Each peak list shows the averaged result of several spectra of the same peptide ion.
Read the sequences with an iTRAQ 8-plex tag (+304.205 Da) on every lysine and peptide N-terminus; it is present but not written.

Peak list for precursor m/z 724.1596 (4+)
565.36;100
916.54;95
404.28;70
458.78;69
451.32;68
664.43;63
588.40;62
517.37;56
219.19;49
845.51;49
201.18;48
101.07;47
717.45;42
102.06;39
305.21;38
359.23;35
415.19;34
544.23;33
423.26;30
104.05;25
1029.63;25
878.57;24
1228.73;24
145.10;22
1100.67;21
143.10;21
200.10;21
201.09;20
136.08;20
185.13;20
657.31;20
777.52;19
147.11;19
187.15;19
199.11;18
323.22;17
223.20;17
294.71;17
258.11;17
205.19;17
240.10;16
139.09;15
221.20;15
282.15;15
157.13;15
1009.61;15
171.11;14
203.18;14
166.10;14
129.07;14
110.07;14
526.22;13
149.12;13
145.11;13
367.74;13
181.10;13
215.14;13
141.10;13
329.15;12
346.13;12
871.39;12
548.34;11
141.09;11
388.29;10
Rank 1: VLAEQALAQPTTDELMTLVNK, probability 99%
Modifications: only the fixed ones
Calculated mass: 2892.6092 Da
Share of listed intensity explained: 67%
Cleavages seen: 15 of 20
Source protein: Phosphoenolpyruvate-protein phosphotransferase (ptsI, P08839)
Organism: Escherichia coli
Residues the ladder does not order: P10-L15
Interpreted peaks: 101.07 (imm(Q)), 102.06 (imm(E)), 104.05 (imm(M)), 157.13 (internal-LA-CO), 171.11 (internal-PT-CO), 181.10 (internal-PT-H2O), 185.13 (internal-LA), 187.15 (internal-TL-CO), 199.11 (internal-PT), 200.10 (internal-QA), 201.09 (internal-AE), 215.14 (internal-TL), 240.10 (internal-EQ-H2O), 258.11 (internal-EQ), 305.21 (cleaved tag), 329.15 (internal-AEQ), 346.13 (internal-TDE), 404.28 (b1), 415.19 (internal-PTTD), 451.32 (y1), 517.37 (b2), 544.23 (internal-PTTDE), 548.34 (y2-NH3), 565.36 (y2), 588.40 (b3), 657.31 (internal-PTTDEL), 664.43 (y3), 717.45 (b4), 777.52 (y4), 845.51 (b5), 878.57 (y5), 916.54 (b6), 1009.61 (y6), 1029.63 (b7), 1100.67 (b8), 1228.73 (b9)

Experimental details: The material is from Escherichia coli. Fragmentation type: HCD.